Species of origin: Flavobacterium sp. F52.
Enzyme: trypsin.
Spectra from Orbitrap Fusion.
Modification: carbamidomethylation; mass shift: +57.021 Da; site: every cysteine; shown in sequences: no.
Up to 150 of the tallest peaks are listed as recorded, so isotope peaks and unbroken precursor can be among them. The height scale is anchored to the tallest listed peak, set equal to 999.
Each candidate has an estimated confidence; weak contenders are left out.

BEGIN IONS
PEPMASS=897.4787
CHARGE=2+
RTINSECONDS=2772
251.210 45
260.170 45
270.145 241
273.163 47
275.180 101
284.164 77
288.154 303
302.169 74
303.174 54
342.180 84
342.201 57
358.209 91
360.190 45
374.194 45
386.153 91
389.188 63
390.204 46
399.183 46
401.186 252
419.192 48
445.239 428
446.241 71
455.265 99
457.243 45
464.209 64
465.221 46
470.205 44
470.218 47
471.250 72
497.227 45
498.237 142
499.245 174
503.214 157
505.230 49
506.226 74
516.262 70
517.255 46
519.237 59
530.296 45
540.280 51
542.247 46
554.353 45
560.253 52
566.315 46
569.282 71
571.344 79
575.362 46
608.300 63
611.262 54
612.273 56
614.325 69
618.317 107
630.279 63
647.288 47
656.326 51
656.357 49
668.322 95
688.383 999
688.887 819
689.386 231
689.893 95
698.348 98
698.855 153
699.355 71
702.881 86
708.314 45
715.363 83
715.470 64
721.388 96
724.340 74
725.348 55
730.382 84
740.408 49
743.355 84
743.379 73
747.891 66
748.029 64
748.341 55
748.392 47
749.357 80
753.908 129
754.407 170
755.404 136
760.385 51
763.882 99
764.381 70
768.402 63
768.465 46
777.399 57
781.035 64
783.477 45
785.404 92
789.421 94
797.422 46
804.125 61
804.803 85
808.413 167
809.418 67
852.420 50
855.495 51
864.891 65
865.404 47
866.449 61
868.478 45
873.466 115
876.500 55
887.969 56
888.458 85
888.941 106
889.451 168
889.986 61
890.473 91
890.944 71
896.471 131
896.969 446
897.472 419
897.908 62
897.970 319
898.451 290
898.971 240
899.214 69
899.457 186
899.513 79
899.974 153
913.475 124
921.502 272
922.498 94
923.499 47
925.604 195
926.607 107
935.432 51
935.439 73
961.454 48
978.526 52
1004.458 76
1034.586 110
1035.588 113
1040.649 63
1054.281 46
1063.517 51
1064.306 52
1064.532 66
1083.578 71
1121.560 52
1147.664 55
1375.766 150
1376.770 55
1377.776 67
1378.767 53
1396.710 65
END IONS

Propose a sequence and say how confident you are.
SLSMPMLILSLYSPNK, probability 0.99

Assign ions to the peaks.
358.21 y3, 445.24 y4, 608.30 y5, 721.39 y6, 808.41 y7, 921.50 y8, 1034.59 y9, 1147.66 y10, 1375.77 y12, 688.38 y12^2, 753.91 y13^2, 797.42 y14^2, 288.15 b3, 419.19 b4, 647.29 b6, 760.39 b7, 873.47 b8, 270.15 b3-18, 401.19 b4-18, 498.24 b5-18, 888.46 prec-18^2, 897.47 prec^2, 455.27 PMLI internal, 446.24 y4+i, 688.89 y12^2+i, 689.39 y12^2+2i, 689.89 y12^2+3i, 754.41 y13^2+i, 809.42 y7+i, 897.97 prec^2+i, 922.50 y8+i, 923.50 y8+2i, 1035.59 y9+i, 1376.77 y12+i, 1377.78 y12+2i

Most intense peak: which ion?
The annotation at m/z 688.383 is y12^2, which stands for the last 12 residues (PMLILSLYSPNK), charge 2+.

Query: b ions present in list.
b3, b4, b6, b7 and b8.

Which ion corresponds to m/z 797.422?
m/z 797.422 is identified as y14^2, representing the last 14 residues (SMPMLILSLYSPNK), charge 2+.

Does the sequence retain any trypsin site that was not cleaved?
There are none.